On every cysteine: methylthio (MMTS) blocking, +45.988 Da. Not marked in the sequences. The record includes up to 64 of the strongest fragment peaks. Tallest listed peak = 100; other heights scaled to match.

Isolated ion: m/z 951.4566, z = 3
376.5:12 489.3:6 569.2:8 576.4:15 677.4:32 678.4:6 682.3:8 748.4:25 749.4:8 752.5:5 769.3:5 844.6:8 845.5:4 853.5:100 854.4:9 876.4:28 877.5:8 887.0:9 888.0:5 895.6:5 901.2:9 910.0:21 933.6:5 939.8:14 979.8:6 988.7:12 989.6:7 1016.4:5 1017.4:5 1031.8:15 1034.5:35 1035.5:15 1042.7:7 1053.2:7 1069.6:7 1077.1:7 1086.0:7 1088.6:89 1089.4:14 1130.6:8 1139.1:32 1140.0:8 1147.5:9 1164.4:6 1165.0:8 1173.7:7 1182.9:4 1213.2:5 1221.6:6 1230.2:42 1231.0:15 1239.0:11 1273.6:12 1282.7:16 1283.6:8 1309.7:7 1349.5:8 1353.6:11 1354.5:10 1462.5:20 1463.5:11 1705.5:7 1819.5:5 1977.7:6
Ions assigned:
489.3	y5
576.4	y6 +S
677.4	y7 +T
748.4	y8 +A
876.4	y9 +Q
1034.5	y11 +SA
1147.5	y12 +L
752.5	y15 2+ +LNE
1042.7	y20 2+
1086.0	y21 2+ +S
569.2	b5
682.3	b6 +L
769.3	b7 +S
1221.6	b11
1349.5	b12 +Q
1462.5	b13 +L
1705.5	b15 +NE
853.5	b15 2+
910.0	b16 2+ +L
988.7	b18 2+ +SA
1053.2	b19 2+ +Q
1088.6	b20 2+ +A
1139.1	b21 2+ +T
1239.0	b23 2+ +SI
1282.7	b24 2+ +S
1353.6	b26 2+ +AA
1016.4	y11-H2O
1077.1	y21-H2O 2+
979.8	b18-H2O 2+
1173.7	b22-H2O 2+
1230.2	b23-H2O 2+
1273.6	b24-H2O 2+
678.4	y7 13C
749.4	y8 13C
877.5	y9 13C
1035.5	y11 13C
1463.5	b13 13C
Suggested sequence: (-17.03)-QAEQELSDAHEQLNELSAQATSISAAK
How sure: 99%
Calculated monoisotopic mass: 2851.3472 Da
Error: +0.3 ppm
Explained intensity: 75%
Backbone bonds with an ion: 16 of 26
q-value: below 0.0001
Protein: Myosin heavy chain, muscle (BEMITA_LOCUS1370, A0A9P0A0Z4)
Position in protein: 1703-1729
Measured neutral mass: 2851.348 Da

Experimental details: The sample derives from Bemisia tabaci. Digestion: trypsin. Acquired on LTQ Orbitrap Velos. MS2 resolution: low (0.5 m/z tolerance).